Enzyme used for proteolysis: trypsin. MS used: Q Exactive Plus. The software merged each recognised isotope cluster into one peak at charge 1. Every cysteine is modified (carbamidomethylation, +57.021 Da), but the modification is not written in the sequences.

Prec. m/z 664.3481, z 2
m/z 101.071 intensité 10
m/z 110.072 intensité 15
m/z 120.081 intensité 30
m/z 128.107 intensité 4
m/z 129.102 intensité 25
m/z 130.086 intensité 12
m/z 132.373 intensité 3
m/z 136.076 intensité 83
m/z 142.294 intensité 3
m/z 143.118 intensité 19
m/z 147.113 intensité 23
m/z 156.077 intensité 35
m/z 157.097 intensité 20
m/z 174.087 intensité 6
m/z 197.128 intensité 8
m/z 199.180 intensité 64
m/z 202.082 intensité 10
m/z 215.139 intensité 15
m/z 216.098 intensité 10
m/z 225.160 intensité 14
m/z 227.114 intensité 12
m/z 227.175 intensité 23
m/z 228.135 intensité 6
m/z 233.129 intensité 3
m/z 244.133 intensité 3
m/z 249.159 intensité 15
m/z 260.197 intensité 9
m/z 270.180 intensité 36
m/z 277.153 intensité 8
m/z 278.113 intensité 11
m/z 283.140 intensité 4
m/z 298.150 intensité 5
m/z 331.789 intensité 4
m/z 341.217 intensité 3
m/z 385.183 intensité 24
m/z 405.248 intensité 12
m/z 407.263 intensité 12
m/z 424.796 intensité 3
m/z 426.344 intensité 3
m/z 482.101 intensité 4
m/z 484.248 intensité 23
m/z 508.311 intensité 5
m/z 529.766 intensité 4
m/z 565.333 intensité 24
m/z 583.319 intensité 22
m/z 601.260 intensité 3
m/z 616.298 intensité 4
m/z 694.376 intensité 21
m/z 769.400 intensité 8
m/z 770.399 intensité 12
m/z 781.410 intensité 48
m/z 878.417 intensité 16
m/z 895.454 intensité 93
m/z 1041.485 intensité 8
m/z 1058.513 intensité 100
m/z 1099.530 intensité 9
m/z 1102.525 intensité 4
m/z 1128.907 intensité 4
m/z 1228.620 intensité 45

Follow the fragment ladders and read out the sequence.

The precursor ion (m/z 664.3481, charge 2+) has a neutral mass of 1326.682 Da.

With water plus a proton (19.018) as the starting point, the y ladder from the C-terminus reads:
y1 147.113: +128.095 = K
y2 260.197: +113.084 = L/I
y3 407.263: +147.066 = F
y4 508.311: +101.048 = T
y5 565.333: +57.022 = G
y6 694.376: +129.043 = E
y7 781.410: +87.034 = S
y8 895.454: +114.044 = N
y9 1058.513: +163.059 = Y
y11 1228.620: +170.107 = a gap that fits A + V, or G + L/I (order open)
Remainder from the last y ion to MH+: 99.07 = V

Reading the b ions from the N-terminus, with a proton (1.007) as the start:
b 157.097: +156.090 = a gap that fits R, or G + V (order open)
b 270.180: +113.083 = L/I

The complement of y 1228.620 lies 57.02 from b 157.097: G

Result: VGLYNSEGTFLK, 1326.682 Da (calculated). The mass differences alone cannot distinguish L from I.

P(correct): 99%
Annotation:
120.081 → imm(F)
129.102 → a2
130.086 → y1-NH3
136.076 → imm(Y)
147.113 → y1
157.097 → b2
174.087 → NS-CO internal
202.082 → NS internal
249.159 → LY-CO internal
260.197 → y2
270.180 → b3
277.153 → LY internal
278.113 → YN internal
407.263 → y3
508.311 → y4
529.766 → y9++
565.333 → y5
616.298 → b6-H2O
694.376 → y6
781.410 → y7
878.417 → y8-NH3
895.454 → y8
1041.485 → y9-NH3
1058.513 → y9
1228.620 → y11